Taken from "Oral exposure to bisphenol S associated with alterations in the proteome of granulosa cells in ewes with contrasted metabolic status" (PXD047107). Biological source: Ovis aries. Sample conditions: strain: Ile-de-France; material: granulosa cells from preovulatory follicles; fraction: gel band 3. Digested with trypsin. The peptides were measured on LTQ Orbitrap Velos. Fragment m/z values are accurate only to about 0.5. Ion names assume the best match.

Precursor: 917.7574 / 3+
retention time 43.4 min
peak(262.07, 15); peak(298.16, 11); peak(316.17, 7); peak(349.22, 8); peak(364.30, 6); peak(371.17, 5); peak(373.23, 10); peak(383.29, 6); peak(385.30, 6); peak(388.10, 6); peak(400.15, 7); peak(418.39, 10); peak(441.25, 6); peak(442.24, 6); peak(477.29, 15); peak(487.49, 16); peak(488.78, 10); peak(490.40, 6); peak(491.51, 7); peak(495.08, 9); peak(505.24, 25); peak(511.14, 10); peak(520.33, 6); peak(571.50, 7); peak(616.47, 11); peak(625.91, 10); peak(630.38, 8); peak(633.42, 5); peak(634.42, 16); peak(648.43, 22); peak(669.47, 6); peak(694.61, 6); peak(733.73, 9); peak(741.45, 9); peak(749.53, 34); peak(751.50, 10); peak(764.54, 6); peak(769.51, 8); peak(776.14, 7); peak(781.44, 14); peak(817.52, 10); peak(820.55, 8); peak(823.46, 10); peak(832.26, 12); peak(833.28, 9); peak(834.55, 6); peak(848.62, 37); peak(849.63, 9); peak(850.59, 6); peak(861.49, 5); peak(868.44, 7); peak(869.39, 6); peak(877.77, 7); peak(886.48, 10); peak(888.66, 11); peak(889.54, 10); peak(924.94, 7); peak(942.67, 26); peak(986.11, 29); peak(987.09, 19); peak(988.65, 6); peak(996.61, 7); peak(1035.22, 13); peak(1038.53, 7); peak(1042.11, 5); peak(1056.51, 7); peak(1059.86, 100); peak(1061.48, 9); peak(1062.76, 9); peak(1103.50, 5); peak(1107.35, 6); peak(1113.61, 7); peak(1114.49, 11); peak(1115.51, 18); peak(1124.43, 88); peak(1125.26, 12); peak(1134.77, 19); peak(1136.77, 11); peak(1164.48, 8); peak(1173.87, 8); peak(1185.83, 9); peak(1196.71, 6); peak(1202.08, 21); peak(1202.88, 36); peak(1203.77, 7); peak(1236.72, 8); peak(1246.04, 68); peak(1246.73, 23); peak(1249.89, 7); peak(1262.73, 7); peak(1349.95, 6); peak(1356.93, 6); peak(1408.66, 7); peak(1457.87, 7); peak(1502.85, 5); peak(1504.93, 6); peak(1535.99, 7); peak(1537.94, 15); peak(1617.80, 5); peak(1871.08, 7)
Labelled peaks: 262.07 [b2], 349.22 [b3], 477.29 [a5], 490.40 [y4], 505.24 [b5], 630.38 [y6-H2O], 634.42 [b6], 648.43 [y6], 749.53 [y7], 781.44 [b7], 848.62 [y8], 849.63 [y8 isotope], 868.44 [b8], 888.66 [b18^2+], 942.67 [y19^2+], 986.11 [y20^2+], 1038.53 [b10-H2O], 1056.51 [b10], 1059.86 [y21^2+], 1113.61 [b11], 1124.43 [y22^2+], 1134.77 [y11], 1173.87 [y23^2+], 1202.08 [y24^2+], 1236.72 [y25-H2O^2+], 1246.04 [y25^2+], 1249.89 [y12], 1502.85 [b15], 1617.80 [b16]
Putative IDs:
1. SC(+71.04)SGVEFSTSGSSNTDTGKVTGTLETK - 0.75
Precursor neutral mass: 2750.250 Da